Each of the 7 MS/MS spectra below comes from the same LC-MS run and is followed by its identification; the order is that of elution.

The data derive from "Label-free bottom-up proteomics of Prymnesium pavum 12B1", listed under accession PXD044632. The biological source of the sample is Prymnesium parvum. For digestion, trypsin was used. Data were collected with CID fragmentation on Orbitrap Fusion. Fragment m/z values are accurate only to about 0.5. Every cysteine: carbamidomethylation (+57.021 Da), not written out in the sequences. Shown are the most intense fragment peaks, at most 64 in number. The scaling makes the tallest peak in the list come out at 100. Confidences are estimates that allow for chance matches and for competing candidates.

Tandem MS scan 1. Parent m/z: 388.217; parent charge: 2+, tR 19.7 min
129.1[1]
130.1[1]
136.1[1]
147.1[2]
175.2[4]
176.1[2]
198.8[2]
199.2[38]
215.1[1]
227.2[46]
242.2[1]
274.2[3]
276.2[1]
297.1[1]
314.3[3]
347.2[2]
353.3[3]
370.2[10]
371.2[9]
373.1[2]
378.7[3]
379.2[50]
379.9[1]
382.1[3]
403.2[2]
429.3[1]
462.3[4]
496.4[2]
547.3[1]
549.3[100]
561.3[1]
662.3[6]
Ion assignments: 175.2 y1, 462.3 y4, 549.3 y5, 662.3 y6, 227.2 b2, 314.3 b3, 429.3 b4, 199.2 a2, 379.2 precursor-H2O(2+)
Plausible peptides: {"ILSDATR": 0.99}
Share of listed intensity explained: 82%
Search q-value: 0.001
Protein's organism: Prymnesium parvum
Measured neutral mass: 774.419 Da

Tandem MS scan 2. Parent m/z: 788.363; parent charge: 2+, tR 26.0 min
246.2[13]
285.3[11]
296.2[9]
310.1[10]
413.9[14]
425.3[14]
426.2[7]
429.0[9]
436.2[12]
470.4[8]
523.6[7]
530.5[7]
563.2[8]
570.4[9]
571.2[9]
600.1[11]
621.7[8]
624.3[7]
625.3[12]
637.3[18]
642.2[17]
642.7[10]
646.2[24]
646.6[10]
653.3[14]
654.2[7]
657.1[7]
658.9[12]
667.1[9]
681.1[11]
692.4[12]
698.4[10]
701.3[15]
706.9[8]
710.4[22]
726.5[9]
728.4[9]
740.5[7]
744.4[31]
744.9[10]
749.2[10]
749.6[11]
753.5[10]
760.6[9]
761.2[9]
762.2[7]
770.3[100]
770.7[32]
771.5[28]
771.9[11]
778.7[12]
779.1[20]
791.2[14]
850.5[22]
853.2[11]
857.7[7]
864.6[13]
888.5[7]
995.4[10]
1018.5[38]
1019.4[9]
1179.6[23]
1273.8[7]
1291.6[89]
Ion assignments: 246.2 y2, 563.2 y5, 692.4 y6, 749.2 y7, 850.5 y8, 1291.6 y12, 646.6 y12(2+), 710.4 y13(2+), 285.3 b3, 726.5 b7, 1273.8 y12-H2O, 995.4 b10-H2O
Plausible peptides: {"GVQPNTETGESETAR": 0.98}
Share of listed intensity explained: 23%
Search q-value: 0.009
Protein's organism: Prymnesium parvum
Measured neutral mass: 1574.711 Da

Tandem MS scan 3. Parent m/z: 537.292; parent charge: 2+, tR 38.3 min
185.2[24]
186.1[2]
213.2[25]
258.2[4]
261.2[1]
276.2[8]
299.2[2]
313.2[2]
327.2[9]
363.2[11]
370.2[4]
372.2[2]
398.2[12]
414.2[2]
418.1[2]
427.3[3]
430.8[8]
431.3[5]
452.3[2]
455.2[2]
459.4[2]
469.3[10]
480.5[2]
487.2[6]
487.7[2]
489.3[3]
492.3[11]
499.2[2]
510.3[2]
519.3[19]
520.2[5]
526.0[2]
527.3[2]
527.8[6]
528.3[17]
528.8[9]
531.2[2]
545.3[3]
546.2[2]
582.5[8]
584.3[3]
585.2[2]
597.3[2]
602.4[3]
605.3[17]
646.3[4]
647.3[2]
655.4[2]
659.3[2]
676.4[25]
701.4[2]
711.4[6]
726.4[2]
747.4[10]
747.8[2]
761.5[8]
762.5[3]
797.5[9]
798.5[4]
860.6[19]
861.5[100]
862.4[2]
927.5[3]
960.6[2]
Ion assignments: 276.2 y2, 363.2 y3, 492.3 y4, 605.3 y5, 676.4 y6, 747.4 y7, 861.5 y8, 431.3 y8(2+), 960.6 y9, 213.2 b2, 327.2 b3, 398.2 b4, 469.3 b5, 582.5 b6, 711.4 b7, 798.5 b8, 927.5 b9, 258.2 y2-H2O, 185.2 a2, 370.2 a4, 528.3 precursor-H2O(2+), 862.4 y8+i
Plausible peptides: {"LVNAALESEK": 0.99}
Share of listed intensity explained: 67%
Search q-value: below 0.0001
Protein's organism: Prymnesium parvum
Measured neutral mass: 1072.569 Da

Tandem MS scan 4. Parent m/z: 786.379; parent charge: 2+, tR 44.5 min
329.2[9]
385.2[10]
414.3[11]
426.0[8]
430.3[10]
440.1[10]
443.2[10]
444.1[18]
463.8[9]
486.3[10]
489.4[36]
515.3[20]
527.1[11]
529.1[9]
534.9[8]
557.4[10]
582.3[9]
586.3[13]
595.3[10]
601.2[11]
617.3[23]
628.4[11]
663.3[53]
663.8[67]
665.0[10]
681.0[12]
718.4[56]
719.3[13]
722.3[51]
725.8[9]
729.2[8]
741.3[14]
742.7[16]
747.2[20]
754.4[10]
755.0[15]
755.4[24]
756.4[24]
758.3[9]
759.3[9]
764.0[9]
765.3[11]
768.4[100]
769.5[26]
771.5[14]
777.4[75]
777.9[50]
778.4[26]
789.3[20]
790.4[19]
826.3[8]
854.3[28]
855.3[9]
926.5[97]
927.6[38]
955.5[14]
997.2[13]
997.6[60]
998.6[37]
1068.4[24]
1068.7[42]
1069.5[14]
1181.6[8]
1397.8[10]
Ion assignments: 489.4 y4, 617.3 y5, 718.4 y6, 789.3 y7, 926.5 y8, 463.8 y8(2+), 997.6 y9, 1068.7 y10, 534.9 y10(2+), 1181.6 y11, 663.8 y13(2+), 854.3 b9, 955.5 b10, 1397.8 b14, 385.2 y3-NH3, 771.5 y7-H2O, 486.3 b5-H2O, 628.4 b7-H2O, 765.3 b8-H2O, 777.4 precursor-H2O(2+), 719.3 y6+i, 855.3 b9+i, 927.6 y8+i, 998.6 y9+i
Plausible peptides: {"MDGSLAAHATQSNLR": 0.99}
Share of listed intensity explained: 49%
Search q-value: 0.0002
Protein's organism: Prymnesium parvum
Measured neutral mass: 1570.743 Da

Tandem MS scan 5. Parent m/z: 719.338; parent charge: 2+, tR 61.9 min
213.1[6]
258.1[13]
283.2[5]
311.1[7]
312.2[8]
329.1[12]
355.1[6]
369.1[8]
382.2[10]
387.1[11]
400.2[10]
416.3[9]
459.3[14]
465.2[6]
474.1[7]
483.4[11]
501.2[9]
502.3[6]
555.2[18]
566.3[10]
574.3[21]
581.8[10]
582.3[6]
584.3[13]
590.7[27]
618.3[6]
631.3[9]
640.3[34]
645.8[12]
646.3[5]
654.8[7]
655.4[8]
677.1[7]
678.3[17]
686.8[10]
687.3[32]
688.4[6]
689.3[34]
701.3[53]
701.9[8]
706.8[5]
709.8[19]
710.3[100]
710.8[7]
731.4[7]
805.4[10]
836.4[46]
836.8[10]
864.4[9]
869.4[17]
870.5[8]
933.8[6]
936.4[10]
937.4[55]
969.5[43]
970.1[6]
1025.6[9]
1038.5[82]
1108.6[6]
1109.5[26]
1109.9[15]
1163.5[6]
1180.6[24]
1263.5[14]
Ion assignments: 312.2 y2, 459.3 y3, 574.3 y4, 689.3 y5, 836.4 y6, 937.4 y7, 1038.5 y8, 1109.5 y9, 555.2 y9(2+), 1180.6 y10, 590.7 y10(2+), 640.3 y11(2+), 258.1 b3, 329.1 b4, 400.2 b5, 501.2 b6, 864.4 b9, 1263.5 b12, 1163.5 y10-NH3, 581.8 y10-H2O(2+), 631.3 y11-H2O(2+), 311.1 b4-H2O, 382.2 b5-H2O, 584.3 b7-H2O, 731.4 b8-H2O, 1108.6 b11-H2O, 710.3 precursor-H2O(2+)
Plausible peptides: {"SAVAATTFDDFHR": 0.99}
Share of listed intensity explained: 59%
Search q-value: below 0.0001
Protein's organism: Prymnesium parvum
Measured neutral mass: 1436.661 Da

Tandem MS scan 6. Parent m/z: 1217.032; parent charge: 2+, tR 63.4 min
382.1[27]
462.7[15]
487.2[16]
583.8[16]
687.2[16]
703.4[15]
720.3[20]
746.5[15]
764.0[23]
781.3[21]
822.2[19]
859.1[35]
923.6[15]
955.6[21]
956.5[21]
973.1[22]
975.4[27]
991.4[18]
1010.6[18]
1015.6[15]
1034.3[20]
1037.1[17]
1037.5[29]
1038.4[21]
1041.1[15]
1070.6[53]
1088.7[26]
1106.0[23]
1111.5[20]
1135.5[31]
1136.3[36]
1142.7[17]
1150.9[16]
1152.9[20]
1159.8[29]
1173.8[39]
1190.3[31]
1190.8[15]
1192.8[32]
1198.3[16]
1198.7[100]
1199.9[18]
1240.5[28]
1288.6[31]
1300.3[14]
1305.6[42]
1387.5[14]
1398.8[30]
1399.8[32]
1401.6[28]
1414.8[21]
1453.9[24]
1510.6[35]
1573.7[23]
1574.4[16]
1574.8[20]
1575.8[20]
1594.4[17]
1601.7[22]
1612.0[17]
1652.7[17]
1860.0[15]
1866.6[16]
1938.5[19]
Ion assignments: 1510.6 y15, 923.6 b7, 1190.3 b10, 1305.6 b11, 1111.5 y11-NH3, 781.3 a6
Plausible peptides: {"WHQDNQNGPIDAFGTTESSSNK": 0.90}
Share of listed intensity explained: 11%
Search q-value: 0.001
Protein's organism: Prymnesium parvum
Measured neutral mass: 2432.049 Da

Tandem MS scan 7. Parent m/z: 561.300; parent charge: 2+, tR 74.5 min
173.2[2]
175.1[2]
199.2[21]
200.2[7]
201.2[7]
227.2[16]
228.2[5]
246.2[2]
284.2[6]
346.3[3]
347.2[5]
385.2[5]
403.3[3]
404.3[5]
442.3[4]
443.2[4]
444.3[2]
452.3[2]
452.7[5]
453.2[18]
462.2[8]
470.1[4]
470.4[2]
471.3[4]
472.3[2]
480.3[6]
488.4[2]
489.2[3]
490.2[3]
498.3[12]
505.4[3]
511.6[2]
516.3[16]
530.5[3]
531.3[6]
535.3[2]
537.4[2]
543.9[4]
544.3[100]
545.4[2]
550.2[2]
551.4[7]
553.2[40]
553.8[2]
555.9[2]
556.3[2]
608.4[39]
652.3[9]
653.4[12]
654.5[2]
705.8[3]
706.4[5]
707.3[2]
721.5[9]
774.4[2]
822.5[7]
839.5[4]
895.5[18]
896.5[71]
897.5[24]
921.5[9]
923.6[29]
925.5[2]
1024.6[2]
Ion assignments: 489.2 y5, 652.3 y6, 895.5 y8, 227.2 b2, 470.4 b4, 385.2 y4-NH3, 471.3 y5-H2O, 452.3 b4-H2O, 453.2 b4-NH3, 199.2 a2, 442.3 a4, 553.2 precursor-NH3(2+)
Plausible peptides: {"LIGWYSTGPK": 0.90}
Share of listed intensity explained: 23%
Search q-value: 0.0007
Protein's organism: Prymnesium parvum
Measured neutral mass: 1120.585 Da